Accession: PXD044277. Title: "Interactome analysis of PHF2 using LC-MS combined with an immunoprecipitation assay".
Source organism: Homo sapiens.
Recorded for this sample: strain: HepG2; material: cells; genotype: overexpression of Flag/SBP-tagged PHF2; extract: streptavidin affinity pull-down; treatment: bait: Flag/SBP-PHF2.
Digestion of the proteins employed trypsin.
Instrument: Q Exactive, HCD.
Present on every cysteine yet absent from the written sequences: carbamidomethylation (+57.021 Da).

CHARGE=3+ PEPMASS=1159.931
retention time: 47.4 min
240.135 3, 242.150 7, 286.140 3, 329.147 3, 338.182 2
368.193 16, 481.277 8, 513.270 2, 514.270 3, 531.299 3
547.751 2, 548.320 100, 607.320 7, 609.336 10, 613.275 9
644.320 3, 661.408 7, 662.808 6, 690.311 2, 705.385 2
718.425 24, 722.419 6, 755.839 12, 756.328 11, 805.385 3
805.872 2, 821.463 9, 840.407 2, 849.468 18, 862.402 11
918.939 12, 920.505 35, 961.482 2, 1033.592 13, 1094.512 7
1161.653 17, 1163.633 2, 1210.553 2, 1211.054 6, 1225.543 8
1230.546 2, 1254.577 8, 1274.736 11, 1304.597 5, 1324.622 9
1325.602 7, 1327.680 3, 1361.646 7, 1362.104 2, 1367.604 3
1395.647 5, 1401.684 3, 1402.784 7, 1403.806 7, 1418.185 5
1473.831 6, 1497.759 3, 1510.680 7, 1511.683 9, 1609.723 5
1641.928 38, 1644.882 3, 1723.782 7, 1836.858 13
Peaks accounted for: [(338.182, "y2 +YR"), (548.320, "y4 +PL"), (661.408, "y5 +I"), (718.425, "y6 +G"), (849.468, "y7 +M"), (920.505, "y8 +A"), (1033.592, "y9 +I"), (1161.653, "y10 +Q"), (1274.736, "y11 +L"), (1402.784, "y12 +Q"), (1473.831, "y13 +A"), (1641.928, "y15 +PA"), (821.463, "y15++"), (242.150, "b2 +LQ"), (607.320, "b5 +VEH"), (1094.512, "b9"), (547.751, "b9++"), (1225.543, "b10 +M"), (613.275, "b10++"), (1324.622, "b11 +V"), (662.808, "b11++"), (1395.647, "b12 +A"), (1510.680, "b13 +D"), (755.839, "b13++"), (1609.723, "b14 +V"), (805.385, "b14++"), (1723.782, "b15 +N"), (862.402, "b15++"), (1836.858, "b16 +L"), (918.939, "b16++"), (531.299, "y4-NH3"), (240.135, "int(PAA)"), (286.140, "int(VAD)"), (329.147, "int(DVN)"), (368.193, "int(PAAQ)"), (481.277, "int(PAAQL)"), (609.336, "int(PAAQLQ)"), (1511.683, "b13 isotope")]
Rank 1: LQVEHPCTEMVADVNLPAAQLQIAMGIPLYR
Probability: 99%
Other candidates: none close
Mods: only the fixed ones
Elemental formula: C153H249N41O45S3
Theoretical neutral mass: 3476.7618 Da
Explained intensity: 82%
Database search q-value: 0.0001
Species: Homo sapiens
Residues the ladder does not order: L1-Q2, V3-H5, P6-E9, P17-A18, P28-L29, Y30-R31